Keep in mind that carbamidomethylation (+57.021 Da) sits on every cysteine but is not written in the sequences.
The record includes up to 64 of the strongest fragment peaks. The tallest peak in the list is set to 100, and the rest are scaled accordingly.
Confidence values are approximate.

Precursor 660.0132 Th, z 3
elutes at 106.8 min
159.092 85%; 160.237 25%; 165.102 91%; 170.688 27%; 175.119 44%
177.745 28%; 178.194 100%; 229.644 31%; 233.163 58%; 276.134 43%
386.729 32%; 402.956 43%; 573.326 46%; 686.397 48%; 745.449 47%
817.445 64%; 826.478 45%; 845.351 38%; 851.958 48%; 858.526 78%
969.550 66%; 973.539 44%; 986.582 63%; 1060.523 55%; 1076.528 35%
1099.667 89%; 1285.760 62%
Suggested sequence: FQDSSQWLQIDLKEIK
Match confidence: probable, 90%
Mods: none; Molecular formula: C90H140N22O28; Calculated mass: 1977.0207 Da; Share of listed intensity explained: 40%; Cleavages seen: 6 of 15; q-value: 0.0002; Protein: Retinoschisin (RS1, O15537); Protein positions: 116-131; Protein's organism: Homo sapiens
Fragment ions: {"159.09": "Imm-W", "276.13": "b2", "745.45": "y6", "851.96": "y14^2+", "858.53": "y7", "969.55": "y8-NH3", "986.58": "y8", "1099.67": "y9", "1285.76": "y10"}

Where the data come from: Sample source (organism): Homo sapiens. The sample: material: retinal pigment epithelium, organelle-enriched fraction; clinical group: early AMD (Minnesota Grading System stage 2). Proteins were cut into peptides with trypsin. Acquired on Orbitrap Fusion Lumos.